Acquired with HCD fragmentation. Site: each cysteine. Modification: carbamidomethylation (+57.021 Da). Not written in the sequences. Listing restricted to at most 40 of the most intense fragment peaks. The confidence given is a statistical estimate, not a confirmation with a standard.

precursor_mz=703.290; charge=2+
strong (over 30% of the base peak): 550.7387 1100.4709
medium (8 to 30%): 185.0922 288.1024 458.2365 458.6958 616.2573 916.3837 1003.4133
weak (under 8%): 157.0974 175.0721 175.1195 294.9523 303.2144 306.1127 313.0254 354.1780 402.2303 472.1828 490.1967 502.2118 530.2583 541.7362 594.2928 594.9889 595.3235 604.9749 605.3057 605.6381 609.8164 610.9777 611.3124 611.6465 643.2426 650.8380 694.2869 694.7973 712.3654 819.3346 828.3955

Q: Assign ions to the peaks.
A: 175.1195 (y1); 458.2365 (y4); 819.3346 (y7); 916.3837 (y8); 458.6958 (y8 2+); 1003.4133 (y9); 502.2118 (y9 2+); 1100.4709 (y10); 550.7387 (y10 2+); 616.2573 (y11 2+); 175.0721 (b2); 306.1127 (b3); 490.1967 (b5); 541.7362 (y10-H2O 2+); 288.1024 (b3-H2O); 472.1828 (b5-H2O); 694.2869 (prec-H2O 2+); 157.0974 (internal PS-CO); 185.0922 (internal PS); 643.2426 (internal PSPDMD)

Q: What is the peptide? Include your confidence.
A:
- SSMPSPDMDPADR	99%

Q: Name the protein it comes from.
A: Rho GTPase-activating protein 44 (ARHGAP44, Q17R89), residues 470 to 482.

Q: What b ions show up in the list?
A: b2, b3 and b5.